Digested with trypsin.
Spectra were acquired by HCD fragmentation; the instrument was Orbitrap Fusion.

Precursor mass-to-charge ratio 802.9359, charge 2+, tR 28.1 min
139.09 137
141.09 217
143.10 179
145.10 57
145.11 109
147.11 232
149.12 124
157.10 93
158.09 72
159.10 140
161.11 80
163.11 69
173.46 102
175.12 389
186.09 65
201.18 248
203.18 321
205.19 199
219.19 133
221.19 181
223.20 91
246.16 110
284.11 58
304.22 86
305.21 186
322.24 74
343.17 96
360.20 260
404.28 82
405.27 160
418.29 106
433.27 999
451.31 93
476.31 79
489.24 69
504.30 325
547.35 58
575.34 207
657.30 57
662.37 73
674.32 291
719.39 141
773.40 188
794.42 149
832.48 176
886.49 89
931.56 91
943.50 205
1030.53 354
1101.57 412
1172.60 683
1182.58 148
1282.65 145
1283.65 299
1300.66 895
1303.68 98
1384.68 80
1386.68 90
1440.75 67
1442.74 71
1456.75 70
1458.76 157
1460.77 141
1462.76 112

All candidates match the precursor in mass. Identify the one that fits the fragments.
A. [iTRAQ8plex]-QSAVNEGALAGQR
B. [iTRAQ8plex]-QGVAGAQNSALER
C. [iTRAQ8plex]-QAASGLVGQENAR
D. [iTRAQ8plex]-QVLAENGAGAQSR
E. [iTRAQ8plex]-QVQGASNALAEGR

C.

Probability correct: 0.99
Peak annotations:
ion	m/z
internal VG	157.10
y1-NH3	158.09
y1	175.12
internal GQ	186.09
y2	246.16
y3-NH3	343.17
y3	360.20
a1	405.27
b1	433.27
a2	476.31
y4	489.24
b2	504.30
a3	547.35
b3	575.34
y6-NH3	657.30
b4	662.37
y6	674.32
b5	719.39
y7	773.40
p-NH3++	794.42
b6	832.48
y8	886.49
b7	931.56
y9	943.50
y10	1030.53
y11	1101.57
y12	1172.60